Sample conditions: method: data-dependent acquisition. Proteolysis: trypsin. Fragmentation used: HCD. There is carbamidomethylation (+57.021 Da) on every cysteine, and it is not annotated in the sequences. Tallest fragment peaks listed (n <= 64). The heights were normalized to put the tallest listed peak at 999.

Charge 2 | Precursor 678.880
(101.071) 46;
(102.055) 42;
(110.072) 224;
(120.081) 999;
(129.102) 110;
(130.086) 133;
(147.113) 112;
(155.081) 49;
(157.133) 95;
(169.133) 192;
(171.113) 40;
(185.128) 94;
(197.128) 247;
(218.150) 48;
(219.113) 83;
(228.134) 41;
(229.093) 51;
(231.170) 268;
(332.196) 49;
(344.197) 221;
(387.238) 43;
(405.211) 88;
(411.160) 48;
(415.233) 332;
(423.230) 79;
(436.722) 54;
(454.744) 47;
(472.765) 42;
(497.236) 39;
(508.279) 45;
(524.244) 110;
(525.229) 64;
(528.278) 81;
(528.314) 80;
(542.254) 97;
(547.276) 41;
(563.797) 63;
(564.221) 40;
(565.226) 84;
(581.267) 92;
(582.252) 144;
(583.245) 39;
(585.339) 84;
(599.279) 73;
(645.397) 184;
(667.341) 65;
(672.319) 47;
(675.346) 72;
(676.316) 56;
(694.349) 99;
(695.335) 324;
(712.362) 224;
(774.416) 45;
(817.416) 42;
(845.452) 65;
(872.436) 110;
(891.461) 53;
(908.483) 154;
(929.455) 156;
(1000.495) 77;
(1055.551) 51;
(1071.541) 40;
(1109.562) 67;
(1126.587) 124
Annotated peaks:
231.170 → y2 +IV
645.397 → y6
542.254 → b5
599.279 → b6 +G
712.362 → b7 +I
908.483 → b9 +PV
1055.551 → b10 +F
1126.587 → b11 +A
411.160 → b4-H2O
524.244 → b5-H2O
525.229 → b5-NH3
581.267 → b6-H2O
582.252 → b6-NH3
694.349 → b7-H2O
695.335 → b7-NH3
891.461 → b9-NH3
1109.562 → b11-NH3
102.055 → a1
157.133 → internal-AI-CO
169.133 → internal-PV-CO
171.113 → internal-LG
185.128 → internal-AI
197.128 → internal-PV
219.113 → internal-FA
228.134 → internal-NL
229.093 → internal-NN
332.196 → internal-FAI
344.197 → internal-PVF
415.233 → internal-PVFA
528.314 → internal-PVFAI
120.081 → immonium F
Peptide call: EANNLGIPVFAIV
Match confidence: firm
Monoisotopic mass: 1355.7449 Da
Bond coverage: 6 of 12
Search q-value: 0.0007
Observed mass: 1355.745 Da
Termini: one end was not made by the enzyme